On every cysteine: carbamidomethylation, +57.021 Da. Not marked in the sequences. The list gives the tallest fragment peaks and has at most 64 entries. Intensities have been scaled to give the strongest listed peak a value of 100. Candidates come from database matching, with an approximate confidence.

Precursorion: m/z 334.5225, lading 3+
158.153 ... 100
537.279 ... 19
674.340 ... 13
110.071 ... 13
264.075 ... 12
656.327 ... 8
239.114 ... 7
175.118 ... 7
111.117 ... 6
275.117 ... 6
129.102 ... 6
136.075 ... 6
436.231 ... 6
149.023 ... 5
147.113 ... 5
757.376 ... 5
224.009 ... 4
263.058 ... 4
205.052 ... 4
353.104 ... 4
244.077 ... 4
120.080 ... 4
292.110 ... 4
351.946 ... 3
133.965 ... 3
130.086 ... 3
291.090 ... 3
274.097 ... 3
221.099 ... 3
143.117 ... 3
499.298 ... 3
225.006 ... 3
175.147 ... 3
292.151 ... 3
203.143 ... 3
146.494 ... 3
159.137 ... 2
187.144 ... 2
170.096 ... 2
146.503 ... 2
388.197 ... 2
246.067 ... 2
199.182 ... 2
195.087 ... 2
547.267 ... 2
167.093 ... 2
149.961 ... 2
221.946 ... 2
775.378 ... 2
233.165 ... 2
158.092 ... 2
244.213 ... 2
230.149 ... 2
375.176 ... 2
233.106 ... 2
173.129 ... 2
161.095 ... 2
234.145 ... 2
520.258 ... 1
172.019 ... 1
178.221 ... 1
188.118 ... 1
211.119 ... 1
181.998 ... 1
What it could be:
  LLTHTFNR 0.99
PTMs: none
Chemical formula: C45H72N14O12
Precursor mass error: +0.3 ppm
Matched intensity: 24%
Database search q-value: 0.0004
Fragment annotation: 537.279 (y4), 674.340 (y5), 110.071 (H immonium), 656.327 (y5-H2O), 175.118 (y1), 436.231 (y3), 757.376 (y6-H2O), 120.080 (F immonium), 388.197 (y6^2+), 199.182 (a2), 775.378 (y6), 158.092 (y1-NH3), 520.258 (y4-NH3)

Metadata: Taxon: Homo sapiens. The peptides result from digestion with trypsin. Instrument of acquisition: Orbitrap Fusion Lumos.